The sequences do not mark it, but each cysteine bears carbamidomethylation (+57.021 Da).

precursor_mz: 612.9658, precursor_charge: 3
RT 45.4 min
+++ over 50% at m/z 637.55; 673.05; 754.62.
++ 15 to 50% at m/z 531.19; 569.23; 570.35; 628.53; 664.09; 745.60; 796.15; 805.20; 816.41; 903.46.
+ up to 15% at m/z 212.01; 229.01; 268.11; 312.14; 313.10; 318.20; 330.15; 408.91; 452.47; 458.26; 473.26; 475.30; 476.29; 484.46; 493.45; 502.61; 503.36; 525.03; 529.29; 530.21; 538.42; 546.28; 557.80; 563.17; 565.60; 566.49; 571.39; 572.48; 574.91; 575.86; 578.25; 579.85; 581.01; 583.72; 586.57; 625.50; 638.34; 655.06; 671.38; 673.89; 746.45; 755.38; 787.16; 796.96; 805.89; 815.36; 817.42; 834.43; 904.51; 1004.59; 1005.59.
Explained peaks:
y4	473.26
y5 +P	570.35
y6 +T	671.38
y7 +Y	834.43
y8 +S(-18.01)	903.46
y8++	452.47
y9 +T	1004.59
y10++ +A	538.42
y12++ +PT	637.55
y13++ +A	673.05
y14++ +Y	754.62
y15++ +T	805.20
b2 +NN	229.01
b3 +T	330.15
b11++	583.72
y7-H2O	816.41
y12-H2O++	628.53
y13-H2O++	664.09
y14-H2O++	745.60
b3-H2O	312.14
b5-H2O	546.28
b8-H2O	815.36
b10-H2O++	493.45
b10++ or y9++	502.61
y15-H2O++ or b15++	796.15
y5 13C	571.39
y8 13C	904.51
y9 13C	1005.59
Putative peptide: NNTYAPTATS(-18.01)YTPNLAR (low, 50%) / NNTYAPTAT(-18.01)SYTPNLAR (very low, 25%) / NNTYAPT(-18.01)ATSYTPNLAR (very low, 5%)
Source protein: Gamma-aminobutyric acid receptor subunit alpha-1 (Gabra1, P62812); Residues: 364-380; Protein's organism: Mus musculus; Observed mass: 1835.876 Da

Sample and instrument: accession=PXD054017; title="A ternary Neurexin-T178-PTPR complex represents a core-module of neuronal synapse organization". Species in the dataset: Mus musculus and Rattus norvegicus. Enzyme: trypsin. Fragment m/z values are accurate only to about 0.5.